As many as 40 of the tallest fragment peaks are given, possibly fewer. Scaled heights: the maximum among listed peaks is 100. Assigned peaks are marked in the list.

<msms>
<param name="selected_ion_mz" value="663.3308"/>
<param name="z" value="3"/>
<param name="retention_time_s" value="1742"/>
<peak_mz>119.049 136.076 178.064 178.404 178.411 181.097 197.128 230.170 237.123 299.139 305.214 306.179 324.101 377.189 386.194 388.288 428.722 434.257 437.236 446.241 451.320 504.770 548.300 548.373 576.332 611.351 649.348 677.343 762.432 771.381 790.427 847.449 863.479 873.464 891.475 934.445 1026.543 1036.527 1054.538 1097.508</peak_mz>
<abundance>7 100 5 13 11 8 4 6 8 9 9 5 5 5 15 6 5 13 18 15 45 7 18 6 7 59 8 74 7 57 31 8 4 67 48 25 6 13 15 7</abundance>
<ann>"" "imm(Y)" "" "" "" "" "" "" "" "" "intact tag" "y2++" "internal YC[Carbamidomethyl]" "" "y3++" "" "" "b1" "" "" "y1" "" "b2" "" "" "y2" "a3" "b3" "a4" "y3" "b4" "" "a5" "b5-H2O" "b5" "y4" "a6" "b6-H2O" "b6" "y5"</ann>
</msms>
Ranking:
1. [TMTpro]-ENELTYYC[Carbamidomethyl]C[Carbamidomethyl]K[TMTpro] (near certain, 99%)
Chemical formula: C74[13C]14H136N16[15N]4O27S2
Theoretical neutral mass: 1986.9676 Da
Precursor error: +1.5 ppm
Explained intensity: 81%
Bonds covered: 9 of 9
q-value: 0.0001
From protein: CD59 glycoprotein (CD59, P13987)
Protein positions: 81-90
Taxon: Homo sapiens
Precursor neutral mass: 1986.971 Da
Order taken from the database: none

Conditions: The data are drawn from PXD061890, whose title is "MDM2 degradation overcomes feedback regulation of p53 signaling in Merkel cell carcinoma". Source organism: Homo sapiens. Cleavage enzyme: trypsin. Precursors were fragmented using HCD; instrument: Orbitrap Fusion Lumos.